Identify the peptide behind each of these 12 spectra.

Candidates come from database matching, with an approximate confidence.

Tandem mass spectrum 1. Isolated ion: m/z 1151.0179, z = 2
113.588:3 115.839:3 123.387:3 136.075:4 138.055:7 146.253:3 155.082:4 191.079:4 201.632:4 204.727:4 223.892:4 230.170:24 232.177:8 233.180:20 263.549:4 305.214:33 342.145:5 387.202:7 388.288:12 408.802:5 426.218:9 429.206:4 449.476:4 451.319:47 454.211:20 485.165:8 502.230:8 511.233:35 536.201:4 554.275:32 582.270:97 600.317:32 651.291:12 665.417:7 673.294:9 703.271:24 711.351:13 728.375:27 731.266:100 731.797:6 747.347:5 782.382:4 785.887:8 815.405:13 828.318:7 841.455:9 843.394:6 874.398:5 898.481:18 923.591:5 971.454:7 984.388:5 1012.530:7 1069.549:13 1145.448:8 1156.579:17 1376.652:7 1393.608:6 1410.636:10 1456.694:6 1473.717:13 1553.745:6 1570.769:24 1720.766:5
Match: [+304.2071]-C[+45.9877]GAC[+45.9877]PPGYSGNGIQC[+45.9877]K[+304.2071]
Estimated probability: 90%
Peak annotations: {"imm. Y": 136.075, "int PG": 155.082, "tag ion": 305.214, "a1": 426.218, "y1": 451.319, "b1": 454.211, "int PPGYS": 502.230, "b2": 511.233, "a3": 554.275, "b3": 582.270, "y2": 600.317, "a4": 703.271, "y3-NH3": 711.351, "y3": 728.375, "b4": 731.266, "y12++": 785.887, "b5": 828.318, "y4": 841.455, "y5": 898.481, "y6": 1012.530, "y7": 1069.549, "b8": 1145.448, "y8": 1156.579, "y10": 1376.652, "y11-NH3": 1456.694, "y11": 1473.717, "y12-NH3": 1553.745, "y12": 1570.769}

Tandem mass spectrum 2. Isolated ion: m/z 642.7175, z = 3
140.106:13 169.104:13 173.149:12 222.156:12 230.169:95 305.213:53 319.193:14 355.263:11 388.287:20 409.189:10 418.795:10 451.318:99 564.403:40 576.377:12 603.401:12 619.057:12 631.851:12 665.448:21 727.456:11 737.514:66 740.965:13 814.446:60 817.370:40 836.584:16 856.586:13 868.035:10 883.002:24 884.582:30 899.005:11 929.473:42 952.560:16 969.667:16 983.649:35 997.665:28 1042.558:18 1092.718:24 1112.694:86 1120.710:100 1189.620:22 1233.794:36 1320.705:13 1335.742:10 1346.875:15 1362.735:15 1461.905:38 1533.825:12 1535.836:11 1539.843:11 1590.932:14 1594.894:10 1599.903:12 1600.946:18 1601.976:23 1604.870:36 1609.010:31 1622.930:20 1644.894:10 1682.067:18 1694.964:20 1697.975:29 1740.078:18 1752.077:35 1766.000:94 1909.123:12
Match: [+304.2071]-K[+304.2071]FIDC[+45.9877]TLK[+304.2071]
Estimated probability: 90%
Peak annotations: {"tag ion": 305.213, "y1": 451.318, "y2": 564.403, "y3": 665.448, "b1": 737.514, "y4": 814.446, "a2": 856.586, "b2": 884.582, "y5": 929.473, "a3": 969.667, "b3": 997.665, "y6": 1042.558, "b4": 1112.694, "y7": 1189.620, "b6": 1362.735}

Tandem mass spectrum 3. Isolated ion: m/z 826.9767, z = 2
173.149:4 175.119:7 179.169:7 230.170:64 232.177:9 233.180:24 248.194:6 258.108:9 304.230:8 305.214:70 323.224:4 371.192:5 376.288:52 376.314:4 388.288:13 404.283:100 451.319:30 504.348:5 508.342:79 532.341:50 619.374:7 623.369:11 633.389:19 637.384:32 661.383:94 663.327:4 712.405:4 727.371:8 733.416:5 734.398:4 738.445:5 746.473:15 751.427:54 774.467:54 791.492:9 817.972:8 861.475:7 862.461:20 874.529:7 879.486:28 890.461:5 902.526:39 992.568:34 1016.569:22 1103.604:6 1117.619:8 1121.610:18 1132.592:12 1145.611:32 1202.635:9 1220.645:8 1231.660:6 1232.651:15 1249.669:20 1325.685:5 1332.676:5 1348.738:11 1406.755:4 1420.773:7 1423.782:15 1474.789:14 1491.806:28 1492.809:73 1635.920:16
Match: [+304.2071]-VQELQNEGK[+304.2071]
Estimated probability: 99%
Precursor mass error: -0.1 ppm; Matched intensity: 71%; Bond coverage: 8 of 8; Residues the ladder does not order: none
Peak annotations: {"int QE": 258.108, "tag ion": 305.214, "int QEL": 371.192, "a1": 376.288, "b1": 404.283, "y1": 451.319, "a2": 504.348, "y2": 508.342, "b2": 532.341, "y3-H2O": 619.374, "a3": 633.389, "y3": 637.384, "b3": 661.383, "y4-H2O": 733.416, "y4-NH3": 734.398, "a4": 746.473, "y4": 751.427, "b4": 774.467, "parent-H2O++": 817.972, "y5-H2O": 861.475, "y5-NH3": 862.461, "a5": 874.529, "y5": 879.486, "b5": 902.526, "y6": 992.568, "b6": 1016.569, "y7-H2O": 1103.604, "a7": 1117.619, "y7": 1121.610, "b7": 1145.611, "b8": 1202.635, "y8-H2O": 1231.660, "y8-NH3": 1232.651, "y8": 1249.669}

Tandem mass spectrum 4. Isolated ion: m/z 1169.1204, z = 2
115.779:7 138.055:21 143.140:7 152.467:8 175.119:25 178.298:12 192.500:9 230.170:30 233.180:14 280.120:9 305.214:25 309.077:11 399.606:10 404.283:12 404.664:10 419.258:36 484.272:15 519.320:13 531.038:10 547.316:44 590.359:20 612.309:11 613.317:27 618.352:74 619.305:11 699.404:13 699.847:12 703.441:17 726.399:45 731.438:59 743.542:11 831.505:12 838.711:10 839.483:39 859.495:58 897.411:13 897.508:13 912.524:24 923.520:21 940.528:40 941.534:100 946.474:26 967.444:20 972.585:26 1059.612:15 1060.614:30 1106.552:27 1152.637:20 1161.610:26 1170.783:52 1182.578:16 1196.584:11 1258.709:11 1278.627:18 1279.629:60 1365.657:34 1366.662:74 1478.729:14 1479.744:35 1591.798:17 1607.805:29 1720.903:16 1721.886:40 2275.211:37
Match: [+304.2071]-NQAIQISPTIASSSGQTSSR
Estimated probability: 90%
Precursor mass error: +0.3 ppm; Matched intensity: 31%; Bond coverage: 9 of 19; Residues the ladder does not order: P8-I10, A11-S19
Peak annotations: {"y1": 175.119, "tag ion": 305.214, "b1": 419.258, "a2": 519.320, "b2": 547.316, "a3": 590.359, "b3": 618.352, "a4": 703.441, "b4": 731.438, "a5": 831.505, "b5": 859.495, "y10": 967.444, "b6": 972.585, "b7": 1059.612, "y13": 1278.627, "y14": 1365.657}

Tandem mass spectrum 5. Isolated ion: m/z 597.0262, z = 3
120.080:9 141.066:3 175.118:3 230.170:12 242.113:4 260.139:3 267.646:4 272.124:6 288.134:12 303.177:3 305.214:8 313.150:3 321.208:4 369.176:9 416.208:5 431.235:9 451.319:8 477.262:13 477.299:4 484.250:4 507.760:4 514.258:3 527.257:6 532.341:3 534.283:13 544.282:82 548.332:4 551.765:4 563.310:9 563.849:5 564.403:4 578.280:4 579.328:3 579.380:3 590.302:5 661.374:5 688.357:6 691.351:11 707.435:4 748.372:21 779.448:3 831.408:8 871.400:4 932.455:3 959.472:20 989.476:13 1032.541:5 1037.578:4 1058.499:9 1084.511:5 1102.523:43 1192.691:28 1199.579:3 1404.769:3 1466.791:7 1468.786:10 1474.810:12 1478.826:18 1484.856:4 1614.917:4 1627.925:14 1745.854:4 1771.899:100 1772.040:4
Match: [+304.2071]-SK[+304.2071]EEQQK[+304.2071]
Estimated probability: 90%
Precursor mass error: +0.3 ppm; Matched intensity: 9%; Bond coverage: 4 of 6; Residues the ladder does not order: S1-E3
Peak annotations: {"tag ion": 305.214, "y1": 451.319, "b3++": 477.299, "y2": 579.380, "b6-NH3++": 661.374, "y3": 707.435, "b5-H2O": 1192.691}

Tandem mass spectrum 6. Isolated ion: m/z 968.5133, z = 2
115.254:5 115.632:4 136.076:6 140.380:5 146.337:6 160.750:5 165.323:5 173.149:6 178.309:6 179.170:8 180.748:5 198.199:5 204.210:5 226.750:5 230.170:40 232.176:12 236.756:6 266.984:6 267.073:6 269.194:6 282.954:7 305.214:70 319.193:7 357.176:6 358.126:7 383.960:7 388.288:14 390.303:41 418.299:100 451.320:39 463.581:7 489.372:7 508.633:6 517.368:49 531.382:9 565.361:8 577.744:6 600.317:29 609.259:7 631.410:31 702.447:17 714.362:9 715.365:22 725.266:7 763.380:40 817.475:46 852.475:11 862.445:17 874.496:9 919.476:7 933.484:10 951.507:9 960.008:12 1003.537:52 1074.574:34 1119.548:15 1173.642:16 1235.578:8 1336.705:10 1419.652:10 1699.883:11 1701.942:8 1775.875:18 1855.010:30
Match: [+304.2071]-LVNADGEAVYC[+45.9877]K[+304.2071]
Estimated probability: 90%
Peak annotations: {"imm. Y": 136.076, "tag ion": 305.214, "int GEAV": 357.176, "a1": 390.303, "b1": 418.299, "y1": 451.320, "a2": 489.372, "b2": 517.368, "y2": 600.317, "b3": 631.410, "b4": 702.447, "y3": 763.380, "b5": 817.475, "y4": 862.445, "b6": 874.496, "y5": 933.484, "b7": 1003.537, "b8": 1074.574, "y7": 1119.548, "b9": 1173.642, "b10": 1336.705, "y10": 1419.652}

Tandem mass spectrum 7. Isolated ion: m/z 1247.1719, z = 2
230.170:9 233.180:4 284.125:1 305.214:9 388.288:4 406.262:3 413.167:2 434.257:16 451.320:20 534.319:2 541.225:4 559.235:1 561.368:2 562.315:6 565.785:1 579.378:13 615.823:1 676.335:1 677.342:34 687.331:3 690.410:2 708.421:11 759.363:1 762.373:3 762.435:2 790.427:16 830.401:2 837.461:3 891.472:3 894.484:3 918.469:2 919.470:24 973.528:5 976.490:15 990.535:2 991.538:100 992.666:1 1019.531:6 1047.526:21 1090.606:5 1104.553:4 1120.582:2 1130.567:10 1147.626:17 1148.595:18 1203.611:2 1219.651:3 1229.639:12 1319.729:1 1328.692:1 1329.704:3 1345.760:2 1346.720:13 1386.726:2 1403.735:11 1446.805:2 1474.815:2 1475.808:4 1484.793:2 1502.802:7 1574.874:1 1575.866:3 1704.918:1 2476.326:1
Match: [+304.2071]-EQDLEGATVVGVPGEEQK[+304.2071]
Estimated probability: 99%
Precursor mass error: +1.5 ppm; Matched intensity: 84%; Bond coverage: 16 of 17; Residues the ladder does not order: none
Peak annotations: {"int PGE": 284.125, "tag ion": 305.214, "a1": 406.262, "int PGEE": 413.167, "b1": 434.257, "y1": 451.320, "a2": 534.319, "int PGEEQ": 541.225, "y2-H2O": 561.368, "b2": 562.315, "y2": 579.378, "b3": 677.342, "y3-H2O": 690.410, "y3": 708.421, "a4": 762.435, "b4": 790.427, "y4": 837.461, "a5": 891.472, "y5": 894.484, "b5": 919.470, "y6-H2O": 973.528, "b6": 976.490, "y6": 991.538, "a7": 1019.531, "b7": 1047.526, "y7": 1090.606, "b8-H2O": 1130.567, "y8": 1147.626, "b9-H2O": 1229.639, "b10-H2O": 1328.692, "y10": 1345.760, "b10": 1346.720, "b11": 1403.735, "y11": 1446.805, "a12": 1474.815, "b12-H2O": 1484.793, "b12": 1502.802, "y13": 1574.874}

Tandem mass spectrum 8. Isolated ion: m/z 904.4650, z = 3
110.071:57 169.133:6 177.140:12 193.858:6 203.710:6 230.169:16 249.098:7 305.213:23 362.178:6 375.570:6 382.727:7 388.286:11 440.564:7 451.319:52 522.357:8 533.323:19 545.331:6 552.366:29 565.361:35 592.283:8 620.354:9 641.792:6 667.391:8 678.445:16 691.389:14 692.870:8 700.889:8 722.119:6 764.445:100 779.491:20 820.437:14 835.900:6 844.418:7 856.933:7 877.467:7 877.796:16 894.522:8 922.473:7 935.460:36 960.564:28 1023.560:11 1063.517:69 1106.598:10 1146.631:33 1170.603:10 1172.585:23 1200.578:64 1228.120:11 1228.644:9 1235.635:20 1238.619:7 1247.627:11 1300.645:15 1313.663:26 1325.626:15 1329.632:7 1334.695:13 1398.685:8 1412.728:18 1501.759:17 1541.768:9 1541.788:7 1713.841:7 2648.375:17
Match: [+304.2071]-LDSAEDQHLVEM[+15.9949]EDTLNK[+304.2071]
Estimated probability: 99%
Precursor mass error: +4.2 ppm; Matched intensity: 53%; Bond coverage: 16 of 17; Residues the ladder does not order: L1-D2
Peak annotations: {"imm. H": 110.071, "tag ion": 305.213, "y1": 451.319, "b2": 533.323, "y2": 565.361, "b8-NH3++": 592.283, "b3": 620.354, "y3": 678.445, "b4": 691.389, "y4": 779.491, "b5": 820.437, "b12-H2O++": 835.900, "y5": 894.522, "b6": 935.460, "y6": 1023.560, "b7": 1063.517, "y7-CH4SO": 1106.598, "y7": 1170.603, "a8": 1172.585, "b8": 1200.578, "y8-CH4SO": 1235.635, "b9": 1313.663, "b10": 1412.728, "b11": 1541.768}

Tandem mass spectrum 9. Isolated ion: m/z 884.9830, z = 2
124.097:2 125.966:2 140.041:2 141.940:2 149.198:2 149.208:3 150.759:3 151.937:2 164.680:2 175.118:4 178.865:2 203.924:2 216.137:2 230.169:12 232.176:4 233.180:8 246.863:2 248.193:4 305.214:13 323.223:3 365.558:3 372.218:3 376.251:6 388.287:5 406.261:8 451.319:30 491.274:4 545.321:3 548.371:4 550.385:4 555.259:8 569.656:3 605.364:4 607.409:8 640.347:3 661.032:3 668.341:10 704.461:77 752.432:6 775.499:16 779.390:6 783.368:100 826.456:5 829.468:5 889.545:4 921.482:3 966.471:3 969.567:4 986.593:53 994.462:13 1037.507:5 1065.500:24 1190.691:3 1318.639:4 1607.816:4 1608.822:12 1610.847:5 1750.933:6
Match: [+304.2071]-TC[+45.9877]LDPNAPGVK[+304.2071]
Estimated probability: 90%
Peak annotations: {"tag ion": 305.214, "b1": 406.261, "y1": 451.319, "y2": 550.385, "b2": 555.259, "y3": 607.409, "a3": 640.347, "b3": 668.341, "y4": 704.461, "y5": 775.499, "b4": 783.368, "y6": 889.545, "a6": 966.471, "y7-NH3": 969.567, "y7": 986.593, "b6": 994.462, "a7": 1037.507, "b7": 1065.500, "b10": 1318.639}

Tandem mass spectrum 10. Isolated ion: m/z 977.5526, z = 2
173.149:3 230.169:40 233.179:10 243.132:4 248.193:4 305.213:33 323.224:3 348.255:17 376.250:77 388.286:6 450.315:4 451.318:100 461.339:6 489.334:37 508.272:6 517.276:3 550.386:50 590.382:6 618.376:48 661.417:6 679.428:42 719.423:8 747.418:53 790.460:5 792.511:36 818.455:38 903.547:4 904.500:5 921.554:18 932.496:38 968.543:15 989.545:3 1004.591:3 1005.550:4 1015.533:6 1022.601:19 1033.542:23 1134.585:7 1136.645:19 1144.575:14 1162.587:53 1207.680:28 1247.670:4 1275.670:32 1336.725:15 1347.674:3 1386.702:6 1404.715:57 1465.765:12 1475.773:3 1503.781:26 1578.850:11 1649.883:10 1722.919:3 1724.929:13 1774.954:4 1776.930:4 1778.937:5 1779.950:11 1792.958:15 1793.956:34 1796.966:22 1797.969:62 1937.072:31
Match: [+304.2071]-ALEEANTELEVK[+304.2071]
Estimated probability: 99%
Precursor mass error: -0.5 ppm; Matched intensity: 77%; Bond coverage: 11 of 11; Residues the ladder does not order: none
Peak annotations: {"int LE": 243.132, "tag ion": 305.213, "a1": 348.255, "b1": 376.250, "y1": 451.318, "a2": 461.339, "b2": 489.334, "y2": 550.386, "a3": 590.382, "b3": 618.376, "y3-H2O": 661.417, "y3": 679.428, "a4": 719.423, "b4": 747.418, "a5": 790.460, "y4": 792.511, "b5": 818.455, "y5-H2O": 903.547, "a6": 904.500, "y5": 921.554, "b6": 932.496, "parent-H2O++": 968.543, "y6-H2O": 1004.591, "a7": 1005.550, "b7-H2O": 1015.533, "y6": 1022.601, "b7": 1033.542, "a8": 1134.585, "y7": 1136.645, "b8-H2O": 1144.575, "b8": 1162.587, "y8": 1207.680, "a9": 1247.670, "b9": 1275.670, "y9": 1336.725, "b10-H2O": 1386.702, "b10": 1404.715, "y10": 1465.765, "b11": 1503.781, "y11": 1578.850}

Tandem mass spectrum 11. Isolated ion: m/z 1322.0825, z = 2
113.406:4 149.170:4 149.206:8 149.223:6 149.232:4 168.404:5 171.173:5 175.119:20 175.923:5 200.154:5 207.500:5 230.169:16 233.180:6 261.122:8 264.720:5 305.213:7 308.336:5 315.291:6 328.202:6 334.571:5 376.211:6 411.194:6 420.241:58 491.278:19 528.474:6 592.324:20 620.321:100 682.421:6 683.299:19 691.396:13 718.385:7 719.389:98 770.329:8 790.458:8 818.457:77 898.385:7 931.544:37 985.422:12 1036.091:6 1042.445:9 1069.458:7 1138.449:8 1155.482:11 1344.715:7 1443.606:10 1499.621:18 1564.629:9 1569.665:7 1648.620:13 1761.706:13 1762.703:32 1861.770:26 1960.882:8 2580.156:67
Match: [+304.2071]-DAEVVLC[+45.9877]GGTESM[+15.9949]SQSPYC[+45.9877]VR
Estimated probability: 90%
Peak annotations: {"y1": 175.119, "int PY": 261.122, "tag ion": 305.213, "b1": 420.241, "b2": 491.278, "a3": 592.324, "b3": 620.321, "y5": 683.299, "a4": 691.396, "b4": 719.389, "y6": 770.329, "a5": 790.458, "b5": 818.457, "y7": 898.385, "b6": 931.544, "y8": 985.422, "y14-CH4SO": 1499.621, "y15-CH4SO": 1648.620, "y16-CH4SO": 1761.706}

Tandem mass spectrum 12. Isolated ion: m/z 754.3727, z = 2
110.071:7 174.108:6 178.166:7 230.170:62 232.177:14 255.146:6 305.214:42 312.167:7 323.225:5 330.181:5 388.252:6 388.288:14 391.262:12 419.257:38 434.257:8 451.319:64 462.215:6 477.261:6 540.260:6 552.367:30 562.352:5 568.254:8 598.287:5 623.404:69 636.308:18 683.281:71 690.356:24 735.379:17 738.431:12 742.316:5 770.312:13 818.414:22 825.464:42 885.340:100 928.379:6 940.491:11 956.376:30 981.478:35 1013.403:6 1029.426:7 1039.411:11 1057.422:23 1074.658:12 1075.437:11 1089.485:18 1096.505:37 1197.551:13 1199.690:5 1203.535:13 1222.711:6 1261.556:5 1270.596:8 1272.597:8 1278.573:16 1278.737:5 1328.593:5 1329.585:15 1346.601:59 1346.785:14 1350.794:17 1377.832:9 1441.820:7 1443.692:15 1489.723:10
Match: [+304.2071]-NC[+45.9877]DSDATK[+304.2071]
Estimated probability: 90%
Peak annotations: {"tag ion": 305.214, "a1": 391.262, "b1": 419.257, "y1": 451.319, "a2": 540.260, "y2": 552.367, "b2": 568.254, "y3": 623.404, "b3": 683.281, "y4": 738.431, "a4": 742.316, "b4": 770.312, "y5": 825.464, "b5": 885.340, "a6": 928.379, "y6": 940.491, "b6": 956.376, "a7": 1029.426, "b7-H2O": 1039.411, "b7": 1057.422, "y7": 1089.485}

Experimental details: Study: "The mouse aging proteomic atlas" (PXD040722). This one is from Mus musculus. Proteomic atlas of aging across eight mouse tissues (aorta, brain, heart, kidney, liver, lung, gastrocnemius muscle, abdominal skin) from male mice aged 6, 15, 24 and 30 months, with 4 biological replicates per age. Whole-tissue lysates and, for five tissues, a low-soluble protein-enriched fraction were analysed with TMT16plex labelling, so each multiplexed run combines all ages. The proteins were cleaved with trypsin. What were the spectra measured on? Orbitrap Fusion Lumos.